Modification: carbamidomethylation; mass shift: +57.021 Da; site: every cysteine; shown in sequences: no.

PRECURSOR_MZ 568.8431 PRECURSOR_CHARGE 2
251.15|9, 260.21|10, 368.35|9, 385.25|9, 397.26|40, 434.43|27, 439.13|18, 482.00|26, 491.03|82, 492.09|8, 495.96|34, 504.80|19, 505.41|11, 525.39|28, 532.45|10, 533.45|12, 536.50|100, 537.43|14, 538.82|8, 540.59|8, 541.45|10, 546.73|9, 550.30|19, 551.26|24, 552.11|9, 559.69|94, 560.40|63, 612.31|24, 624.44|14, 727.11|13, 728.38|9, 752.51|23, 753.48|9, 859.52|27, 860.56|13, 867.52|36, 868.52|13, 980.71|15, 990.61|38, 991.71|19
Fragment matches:
260.21,y2
397.26,y3
525.39,y4
624.44,y5
752.51,y6
867.52,y7
434.43,y7^2
980.71,y8
491.03,y8^2
540.59,y9^2
385.25,b4
612.31,b6
990.61,b9
495.96,b9^2
859.52,b8-H2O
559.69,precursor-H2O^2
753.48,y6+i
860.56,b8-H2O+i
868.52,y7+i
991.71,b9+i
Sequence: GVIDQVKHIK
Estimated confidence: secure
Mods: none | Elemental formula: C51H89N15O14 | Mass error: +0.3 ppm | Matched intensity: 58% | Backbone bonds with an ion: 9 of 9 | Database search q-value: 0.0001 | Protein: Inosine-5'-monophosphate dehydrogenase (guaB, P65169) | Position in protein: 258-267 | Protein's organism: Staphylococcus aureus | Measured neutral mass: 1135.672 Da | Residues whose order the peaks leave open: none

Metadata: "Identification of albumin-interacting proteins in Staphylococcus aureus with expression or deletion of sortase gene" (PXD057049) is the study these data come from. The sample comes from Staphylococcus aureus. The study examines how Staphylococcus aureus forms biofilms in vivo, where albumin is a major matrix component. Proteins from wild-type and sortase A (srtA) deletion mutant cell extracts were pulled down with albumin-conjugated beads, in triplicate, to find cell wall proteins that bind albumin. Recorded for this sample: genotype: srtA deletion; treatment: albumin bait; extract: albumin pull-down. Proteolytic enzyme: trypsin. Instrument and fragmentation method: LTQ Orbitrap Elite, CID. Expect fragment mass errors of up to 0.5 m/z.